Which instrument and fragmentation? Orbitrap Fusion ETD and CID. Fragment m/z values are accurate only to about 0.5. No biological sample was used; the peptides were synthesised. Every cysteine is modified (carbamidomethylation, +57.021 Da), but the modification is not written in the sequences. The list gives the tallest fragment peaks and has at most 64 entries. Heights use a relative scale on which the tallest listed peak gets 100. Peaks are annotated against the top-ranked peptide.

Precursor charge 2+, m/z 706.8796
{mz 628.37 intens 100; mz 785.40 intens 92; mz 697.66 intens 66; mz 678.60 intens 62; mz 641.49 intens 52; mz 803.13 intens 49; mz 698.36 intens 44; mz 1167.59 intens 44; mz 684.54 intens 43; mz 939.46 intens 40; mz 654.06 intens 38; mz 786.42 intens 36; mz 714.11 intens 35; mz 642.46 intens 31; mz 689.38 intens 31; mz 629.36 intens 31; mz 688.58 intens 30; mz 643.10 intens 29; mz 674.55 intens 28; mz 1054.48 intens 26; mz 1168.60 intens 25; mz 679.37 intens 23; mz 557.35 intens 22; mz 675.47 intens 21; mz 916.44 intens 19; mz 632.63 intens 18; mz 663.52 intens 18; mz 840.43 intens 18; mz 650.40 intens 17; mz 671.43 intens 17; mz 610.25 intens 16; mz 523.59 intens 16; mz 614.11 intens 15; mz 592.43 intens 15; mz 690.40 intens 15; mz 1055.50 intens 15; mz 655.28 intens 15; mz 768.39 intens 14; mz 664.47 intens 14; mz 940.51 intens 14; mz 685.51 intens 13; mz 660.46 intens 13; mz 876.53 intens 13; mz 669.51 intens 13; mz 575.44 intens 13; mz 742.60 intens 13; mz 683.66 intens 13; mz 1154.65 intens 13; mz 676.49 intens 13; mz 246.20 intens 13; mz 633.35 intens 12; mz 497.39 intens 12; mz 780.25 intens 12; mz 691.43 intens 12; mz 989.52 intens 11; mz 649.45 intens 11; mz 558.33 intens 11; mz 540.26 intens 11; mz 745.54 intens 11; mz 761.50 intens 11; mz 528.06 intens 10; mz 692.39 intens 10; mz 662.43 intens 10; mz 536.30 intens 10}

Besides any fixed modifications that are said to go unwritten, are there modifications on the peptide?
None to report.

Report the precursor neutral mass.
Take the m/z, subtract 1.00728, multiply what remains by 2, and you get 1411.745 Da.

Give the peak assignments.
[(246.20, "y2+ +NL"), (785.40, "y7+"), (916.44, "y8+ +M"), (497.39, "b5+"), (628.37, "b6+ +M"), (840.43, "b8+ +PD"), (939.46, "b9+ +V"), (1054.48, "b10+ +D"), (1167.59, "b11+ +L"), (641.49, "b12++ +N"), (768.39, "y7-NH3+"), (610.25, "b6-H2O+"), (697.66, "prec-H2O++"), (629.36, "b6+ isotope"), (786.42, "y7+ isotope"), (940.51, "b9+ isotope"), (1055.50, "b10+ isotope"), (1168.60, "b11+ isotope")]

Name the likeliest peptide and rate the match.
APKISMPDVDLNL
Confidence: high, 99%
Other candidates: none found